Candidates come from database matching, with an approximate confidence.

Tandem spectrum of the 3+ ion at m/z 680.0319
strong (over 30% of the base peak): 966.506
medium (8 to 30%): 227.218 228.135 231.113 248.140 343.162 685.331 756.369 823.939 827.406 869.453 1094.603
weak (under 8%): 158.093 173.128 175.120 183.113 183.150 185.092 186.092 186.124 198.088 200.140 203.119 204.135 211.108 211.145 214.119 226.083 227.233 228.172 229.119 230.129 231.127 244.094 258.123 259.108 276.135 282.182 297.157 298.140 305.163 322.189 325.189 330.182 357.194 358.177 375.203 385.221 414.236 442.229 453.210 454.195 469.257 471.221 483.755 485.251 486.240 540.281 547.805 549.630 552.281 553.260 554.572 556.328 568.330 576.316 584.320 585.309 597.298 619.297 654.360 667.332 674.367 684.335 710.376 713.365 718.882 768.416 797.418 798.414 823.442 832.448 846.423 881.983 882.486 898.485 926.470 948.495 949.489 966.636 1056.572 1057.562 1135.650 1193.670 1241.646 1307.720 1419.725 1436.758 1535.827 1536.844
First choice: QFVQVENVKPLASEFFR, probability 99%
Elemental formula: C95H144N24O26; Calculated monoisotopic mass: 2037.0684 Da; Precursor mass error: +2.7 ppm; Neutral mass: 2037.074 Da
Fragment matches: 175.120 = y1 | 322.189 = y2 | 469.257 = y3 | 685.331 = y5 | 756.369 = y6 | 869.453 = y7 | 966.506 = y8 | 483.755 = y8^2 | 1094.603 = y9 | 547.805 = y9^2 | 1193.670 = y10 | 1307.720 = y11 | 654.360 = y11^2 | 1436.758 = y12 | 718.882 = y12^2 | 1535.827 = y13 | 768.416 = y13^2 | 832.448 = y14^2 | 881.983 = y15^2 | 276.135 = b2 | 375.203 = b3 | 158.093 = y1-NH3 | 305.163 = y2-NH3 | 948.495 = y8-H2O | 949.489 = y8-NH3 | 1419.725 = y12-NH3 | 823.442 = y14-H2O^2 | 823.939 = y14-NH3^2 | 258.123 = b2-H2O | 259.108 = b2-NH3 | 357.194 = b3-H2O | 358.177 = b3-NH3 | 485.251 = b4-H2O | 486.240 = b4-NH3 | 584.320 = b5-H2O | 713.365 = b6-H2O | 827.406 = b7-H2O | 926.470 = b8-H2O | 576.316 = b10-H2O^2 | 248.140 = a2 | 183.150 = PL-CO internal | 186.124 = NV-CO internal | 200.140 = VQ-CO internal | 211.108 = VE-H2O internal | 211.145 = PL internal | 214.119 = NV internal | 226.083 = EN-H2O internal | 228.135 = VQ internal | 228.172 = VK internal | 229.119 = VE internal | 244.094 = EN internal | 282.182 = PLA internal | 343.162 = VEN internal | 442.229 = VENV internal | 471.221 = QVEN internal | 882.486 = y15^2 M+1
Likely also present: RLDPDSIPSPIQVIEDDK, charge 3, m/z 679.69; its peaks: 385.221 = b3 | 597.298 = b5 | 619.297 = y5 | 684.335 = b6 | 797.418 = b7 | 846.423 = y7

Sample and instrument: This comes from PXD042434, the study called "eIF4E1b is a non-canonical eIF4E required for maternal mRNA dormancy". The specimen is from Danio rerio. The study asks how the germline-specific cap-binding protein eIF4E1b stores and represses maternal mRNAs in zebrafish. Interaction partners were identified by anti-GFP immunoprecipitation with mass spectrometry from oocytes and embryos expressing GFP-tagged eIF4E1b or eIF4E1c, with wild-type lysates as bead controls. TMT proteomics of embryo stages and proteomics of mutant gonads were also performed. The protease used was trypsin. Fragment ions were generated by HCD.